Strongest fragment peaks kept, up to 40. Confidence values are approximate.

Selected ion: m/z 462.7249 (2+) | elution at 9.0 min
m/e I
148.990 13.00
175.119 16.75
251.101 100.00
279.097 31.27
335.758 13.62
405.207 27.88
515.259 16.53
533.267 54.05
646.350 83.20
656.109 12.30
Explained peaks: 175.119 [y1 +R] | 405.207 [y3 +TE] | 533.267 [y4 +Q] | 646.350 [y5 +I] | 279.097 [b2 +DY] | 515.259 [y4-H2O] | 251.101 [a2]
Top hit: DYIQTER [0.99]
Formula: C39H61N11O15
Mass error: +0.4 ppm
Matched intensity: 89%
Backbone bonds with an ion: 4 of 6
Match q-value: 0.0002
Protein match: Aminotransferase (CPZ25_016840, A0A4P9CB96)
Organism: Eubacterium maltosivorans
Neutral mass: 923.435 Da
Stretches of unproven order: D1-Y2, T5-E6

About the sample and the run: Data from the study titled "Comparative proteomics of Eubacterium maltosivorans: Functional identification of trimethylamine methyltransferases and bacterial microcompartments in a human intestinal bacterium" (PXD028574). In terms of species, the sample is from Eubacterium maltosivorans. The sample: material: cells; medium: basal medium with 2.5 g/L peptone and 2.5 g/L yeast extract; time: late exponential phase. Cleavage enzyme: trypsin. Spectra were recorded on Orbitrap Exploris 480 using HCD fragmentation.